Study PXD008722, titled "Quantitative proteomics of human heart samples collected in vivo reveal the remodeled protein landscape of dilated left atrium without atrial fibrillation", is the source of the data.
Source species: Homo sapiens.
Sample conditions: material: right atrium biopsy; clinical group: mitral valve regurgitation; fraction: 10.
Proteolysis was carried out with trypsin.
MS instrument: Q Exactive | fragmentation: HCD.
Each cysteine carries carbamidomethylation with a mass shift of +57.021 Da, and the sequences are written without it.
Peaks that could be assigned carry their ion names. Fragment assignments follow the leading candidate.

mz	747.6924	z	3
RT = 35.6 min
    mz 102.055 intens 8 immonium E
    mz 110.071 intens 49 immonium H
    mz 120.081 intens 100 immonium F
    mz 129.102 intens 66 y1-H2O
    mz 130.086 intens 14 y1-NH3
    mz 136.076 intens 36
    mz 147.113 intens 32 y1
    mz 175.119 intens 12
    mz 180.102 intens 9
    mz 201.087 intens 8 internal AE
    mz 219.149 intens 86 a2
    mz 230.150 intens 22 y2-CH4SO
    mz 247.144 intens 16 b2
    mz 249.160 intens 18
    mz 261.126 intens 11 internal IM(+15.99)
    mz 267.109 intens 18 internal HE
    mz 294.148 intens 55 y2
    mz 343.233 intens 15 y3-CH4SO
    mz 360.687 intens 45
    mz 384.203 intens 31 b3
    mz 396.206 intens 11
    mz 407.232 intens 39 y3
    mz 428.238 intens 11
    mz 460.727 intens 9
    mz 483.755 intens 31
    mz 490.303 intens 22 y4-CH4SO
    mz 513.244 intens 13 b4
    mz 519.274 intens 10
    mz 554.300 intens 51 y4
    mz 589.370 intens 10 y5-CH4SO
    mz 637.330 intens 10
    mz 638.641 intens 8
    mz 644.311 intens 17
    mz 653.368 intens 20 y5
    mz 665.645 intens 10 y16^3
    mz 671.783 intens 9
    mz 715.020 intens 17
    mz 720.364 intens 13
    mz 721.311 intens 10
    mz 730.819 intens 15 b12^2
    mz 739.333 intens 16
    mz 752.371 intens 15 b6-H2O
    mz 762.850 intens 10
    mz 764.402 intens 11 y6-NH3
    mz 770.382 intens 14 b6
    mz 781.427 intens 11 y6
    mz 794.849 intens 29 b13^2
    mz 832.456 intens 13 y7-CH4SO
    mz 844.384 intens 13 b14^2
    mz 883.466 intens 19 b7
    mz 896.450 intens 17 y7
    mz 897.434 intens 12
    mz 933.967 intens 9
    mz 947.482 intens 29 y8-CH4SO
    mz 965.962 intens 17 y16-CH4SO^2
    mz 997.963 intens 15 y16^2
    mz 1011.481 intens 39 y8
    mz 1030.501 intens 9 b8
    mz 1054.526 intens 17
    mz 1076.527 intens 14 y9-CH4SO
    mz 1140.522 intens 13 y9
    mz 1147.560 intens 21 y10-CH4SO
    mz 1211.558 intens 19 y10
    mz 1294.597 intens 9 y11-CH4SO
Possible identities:
* FVHEKEIM(+15.99)AEDDQVFLM(+15.99)K 99%
PTMs: oxidation on M8 and oxidation on M17 | Elemental formula: C99H153N23O32S2 | Mass error: +2.7 ppm | Bond coverage: 15 of 17 | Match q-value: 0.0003 | Organism: Homo sapiens | Precursor neutral mass: 2240.055 Da | Residues whose order the peaks leave open: F1-V2, K5-E6